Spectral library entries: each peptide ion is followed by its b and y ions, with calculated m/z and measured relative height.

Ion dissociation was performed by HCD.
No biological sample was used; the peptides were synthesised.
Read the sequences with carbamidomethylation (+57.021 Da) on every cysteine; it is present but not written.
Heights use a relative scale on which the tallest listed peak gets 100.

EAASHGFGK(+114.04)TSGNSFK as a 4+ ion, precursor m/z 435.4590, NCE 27
#1 (147.113,21) [y1+]
#2 (191.110,2) [y3++]
#3 (201.087,3) [b2+]
#4 (248.132,2) [y4++]
#5 (294.181,15) [y2+]
#6 (320.158,5) [y6++]
#7 (370.682,10) [y7++]
#8 (381.213,28) [y3+]
#9 (415.207,8) [y11+++]
#10 (453.541,1) [b13+++]
#11 (460.893,6) [y12+++]
#12 (489.904,28) [y13+++]
#13 (491.751,14) [y8++]
#14 (495.256,32) [y4+]
#15 (513.583,51) [y14+++]
#16 (520.262,14) [y9++]
#17 (537.262,11) [y15+++]
#18 (552.278,68) [y5+]
#19 (593.796,9) [y10++]
#20 (622.307,14) [y11++]
#21 (639.310,100) [y6+]
#22 (690.836,4) [y12++]
#23 (723.324,5) [b14++]
#24 (734.352,3) [y13++]
#25 (740.357,75) [y7+]

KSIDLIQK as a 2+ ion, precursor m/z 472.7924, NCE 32
#1 (147.113,40) [y1+]
#2 (216.134,6) [b2+]
#3 (275.171,40) [y2+]
#4 (329.218,5) [b3+]
#5 (388.255,19) [y3+]
#6 (444.245,13) [b4+]
#7 (501.340,22) [y4+]
#8 (557.329,33) [b5+]
#9 (616.366,28) [y5+]
#10 (670.413,27) [b6+]
#11 (729.451,33) [y6+]
#12 (798.472,10) [b7+]
#13 (816.483,100) [y7+]

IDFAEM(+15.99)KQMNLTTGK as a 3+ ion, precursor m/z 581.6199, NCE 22
#1 (147.113,1) [y1+]
#2 (204.134,2) [y2+]
#3 (229.118,40) [b2+]
#4 (305.182,3) [y3+]
#5 (376.187,8) [b3+]
#6 (382.702,2) [y7++]
#7 (406.230,6) [y4+]
#8 (447.224,3) [b4+]
#9 (490.231,5) [b8++]
#10 (510.779,3) [y9++]
#11 (519.314,4) [y5+]
#12 (555.752,3) [b9++]
#13 (584.297,10) [y10++]
#14 (612.773,3) [b10++]
#15 (633.357,10) [y6+]
#16 (648.818,20) [y11++]
#17 (669.315,2) [b11++]
#18 (684.336,37) [y12++]
#19 (757.871,100) [y13++]
#20 (764.397,6) [y7+]
#21 (815.384,68) [y14++]
#22 (892.456,1) [y8+]
#23 (979.455,1) [b8+]

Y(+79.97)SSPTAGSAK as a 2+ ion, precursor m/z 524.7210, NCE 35
#1 (147.113,11) [y1+]
#2 (218.150,9) [y2+]
#3 (305.182,5) [y3+]
#4 (316.174,22) [y7++]
#5 (331.069,26) [b2+]
#6 (362.203,25) [y4+]
#7 (418.101,20) [b3+]
#8 (433.241,32) [y5+]
#9 (534.288,30) [y6+]
#10 (631.341,100) [y7+]
#11 (718.373,58) [y8+]
#12 (805.405,9) [y9+]

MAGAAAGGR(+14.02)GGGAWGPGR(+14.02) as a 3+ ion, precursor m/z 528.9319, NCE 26
#1 (203.085,13) [b2+]
#2 (260.106,9) [b3+]
#3 (331.143,5) [b4+]
#4 (400.230,2) [y4+]
#5 (402.181,2) [b5+]
#6 (473.218,1) [b6+]
#7 (528.278,15) [y11++]
#8 (556.789,23) [y12++]
#9 (586.310,2) [y5+]
#10 (592.308,35) [y13++]
#11 (627.826,50) [y14++]
#12 (663.345,10) [y15++]
#13 (691.855,100) [y16++]
#14 (727.374,46) [y17++]

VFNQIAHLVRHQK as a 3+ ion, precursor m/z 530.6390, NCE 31
#1 (147.113,9) [y1+]
#2 (247.144,14) [b2+]
#3 (361.187,4) [b3+]
#4 (412.230,2) [y3+]
#5 (459.275,5) [y7++]
#6 (489.246,5) [b4+]
#7 (494.794,11) [y8++]
#8 (551.336,16) [y9++]
#9 (568.331,5) [y4+]
#10 (615.365,14) [y10++]
#11 (667.400,7) [y5+]
#12 (672.386,100) [y11++]
#13 (745.921,53) [y12++]
#14 (780.484,5) [y6+]
#15 (917.543,5) [y7+]
#16 (988.580,5) [y8+]
#17 (1101.664,2) [y9+]

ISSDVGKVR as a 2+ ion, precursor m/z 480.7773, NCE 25
#1 (175.119,6) [y1+]
#2 (201.123,33) [b2+]
#3 (274.187,3) [y2+]
#4 (279.690,1) [y5++]
#5 (337.203,3) [y6++]
#6 (380.719,60) [y7++]
#7 (402.282,2) [y3+]
#8 (403.182,11) [b4+]
#9 (424.235,100) [y8++]
#10 (459.304,42) [y4+]
#11 (502.251,6) [b5+]
#12 (558.372,21) [y5+]
#13 (673.399,16) [y6+]
#14 (687.367,1) [b7+]
#15 (760.431,75) [y7+]
#16 (786.436,3) [b8+]
#17 (847.463,56) [y8+]

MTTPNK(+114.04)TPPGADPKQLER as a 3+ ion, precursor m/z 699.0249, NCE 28
#1 (175.119,7) [y1+]
#2 (233.095,7) [b2+]
#3 (334.143,3) [b3+]
#4 (337.203,3) [y5++]
#5 (385.730,100) [y6++]
#6 (417.246,1) [y3+]
#7 (443.243,1) [y7++]
#8 (478.762,1) [y8++]
#9 (507.272,1) [y9++]
#10 (545.304,11) [y4+]
#11 (555.799,11) [y10++]
#12 (570.279,1) [b10++]
#13 (604.325,73) [y11++]
#14 (654.849,20) [y12++]
#15 (663.311,1) [b12++]
#16 (673.399,3) [y5+]
#17 (770.452,28) [y6+]
#18 (775.918,7) [y13++]
#19 (787.377,3) [b6+]
#20 (832.939,8) [y14++]
#21 (881.466,59) [y15++]
#22 (885.479,4) [y7+]
#23 (888.424,12) [b7+]
#24 (931.990,17) [y16++]
#25 (982.513,4) [y17++]
#26 (1013.537,4) [y9+]
#27 (1110.590,12) [y10+]
#28 (1207.643,25) [y11+]
#29 (1308.691,4) [y12+]
#30 (1325.615,5) [b12+]

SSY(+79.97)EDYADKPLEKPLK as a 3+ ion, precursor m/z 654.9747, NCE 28
#1 (147.113,14) [y1+]
#2 (175.071,30) [b2+]
#3 (260.197,8) [y2+]
#4 (357.250,16) [y3+]
#5 (412.766,28) [y7++]
#6 (418.101,10) [b3+]
#7 (476.813,20) [y8++]
#8 (485.345,12) [y4+]
#9 (534.327,2) [y9++]
#10 (547.144,10) [b4+]
#11 (569.845,14) [y10++]
#12 (614.387,5) [y5+]
#13 (651.377,31) [y11++]
#14 (662.171,18) [b5+]
#15 (708.890,30) [y12++]
#16 (727.471,3) [y6+]
#17 (773.412,41) [y13++]
#18 (824.524,77) [y7+]
#19 (825.234,7) [b6+]
#20 (894.926,100) [y14++]
#21 (896.271,5) [b7+]
#22 (908.906,2) [b15++]
#23 (938.442,22) [y15++]
#24 (952.619,6) [y8+]
#25 (1011.298,8) [b8+]
#26 (1067.646,5) [y9+]

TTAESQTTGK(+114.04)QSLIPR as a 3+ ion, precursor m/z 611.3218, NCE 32
#1 (203.103,34) [b2+]
#2 (272.172,100) [y2+]
#3 (274.140,3) [b3+]
#4 (385.256,32) [y3+]
#5 (403.182,5) [b4+]
#6 (478.288,6) [y7++]
#7 (498.340,16) [y4+]
#8 (506.799,4) [y8++]
#9 (557.322,5) [y9++]
#10 (585.372,50) [y5+]
#11 (607.846,7) [y10++]
#12 (618.273,2) [b6+]
#13 (671.875,2) [y11++]
#14 (713.430,46) [y6+]
#15 (715.392,12) [y12++]
#16 (779.913,6) [y13++]
#17 (815.431,14) [y14++]
#18 (955.568,8) [y7+]
#19 (1012.590,33) [y8+]
#20 (1113.637,29) [y9+]
#21 (1214.685,25) [y10+]
#22 (1342.744,2) [y11+]
#23 (1429.776,2) [y12+]

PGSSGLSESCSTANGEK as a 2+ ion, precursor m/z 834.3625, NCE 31
#1 (147.113,33) [y1+]
#2 (155.081,46) [b2+]
#3 (242.114,41) [b3+]
#4 (333.177,52) [y3+]
#5 (447.220,34) [y4+]
#6 (499.251,37) [b6+]
#7 (518.257,24) [y5+]
#8 (619.305,23) [y6+]
#9 (706.337,21) [y7+]
#10 (715.326,31) [b8+]
#11 (866.367,21) [y8+]
#12 (953.399,68) [y9+]
#13 (1082.442,40) [y10+]
#14 (1169.474,100) [y11+]
#15 (1282.558,18) [y12+]
#16 (1339.579,25) [y13+]
#17 (1426.611,22) [y14+]
#18 (1570.665,26) [y16+]

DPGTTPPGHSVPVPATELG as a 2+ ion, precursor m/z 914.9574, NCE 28
#1 (189.123,11) [y2+]
#2 (213.087,9) [b2+]
#3 (270.108,10) [b3+]
#4 (318.166,4) [y3+]
#5 (371.156,16) [b4+]
#6 (419.214,6) [y4+]
#7 (472.204,34) [b5+]
#8 (572.275,5) [b12++]
#9 (587.304,91) [y6+]
#10 (621.809,9) [b13++]
#11 (670.336,5) [b14++]
#12 (705.854,14) [b15++]
#13 (756.378,8) [b16++]
#14 (783.425,17) [y8+]
#15 (820.899,18) [b17++]
#16 (860.390,6) [b9+]
#17 (877.441,8) [b18++]
#18 (947.422,7) [b10+]
#19 (1046.490,39) [b11+]
#20 (1143.543,5) [b12+]
#21 (1163.605,4) [y12+]
#22 (1242.611,100) [b13+]
#23 (1260.658,6) [y13+]
#24 (1339.664,5) [b14+]
#25 (1357.711,46) [y14+]
#26 (1410.701,9) [b15+]
#27 (1458.759,10) [y15+]
#28 (1511.749,3) [b16+]
#29 (1640.792,3) [b17+]

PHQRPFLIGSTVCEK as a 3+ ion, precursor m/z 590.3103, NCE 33
#1 (147.113,37) [y1+]
#2 (235.119,89) [b2+]
#3 (260.143,6) [b4++]
#4 (276.155,21) [y2+]
#5 (308.669,3) [b5++]
#6 (363.178,6) [b3+]
#7 (382.204,35) [b6++]
#8 (436.186,63) [y3+]
#9 (438.746,62) [b7++]
#10 (495.288,14) [b8++]
#11 (519.279,13) [b4+]
#12 (523.798,8) [b9++]
#13 (535.254,22) [y4+]
#14 (567.314,8) [b10++]
#15 (617.838,9) [b11++]
#16 (636.302,15) [y5+]
#17 (667.372,3) [b12++]
#18 (703.877,13) [y12++]
#19 (723.334,20) [y6+]
#20 (747.388,7) [b13++]
#21 (763.400,21) [b6+]
#22 (767.906,77) [y13++]
#23 (780.356,100) [y7+]
#24 (836.435,58) [y14++]
#25 (876.484,33) [b7+]
#26 (893.440,33) [y8+]
#27 (989.568,6) [b8+]
#28 (1006.524,3) [y9+]
#29 (1046.589,3) [b9+]
#30 (1250.645,7) [y11+]

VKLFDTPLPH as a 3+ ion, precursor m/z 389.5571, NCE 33
#1 (156.077,49) [y1+]
#2 (228.171,6) [b2+]
#3 (232.137,23) [y4++]
#4 (253.130,100) [y2+]
#5 (341.255,5) [b3+]
#6 (366.214,9) [y3+]
#7 (463.266,12) [y4+]
#8 (488.323,2) [b4+]
#9 (564.314,2) [y5+]
#10 (603.350,5) [b5+]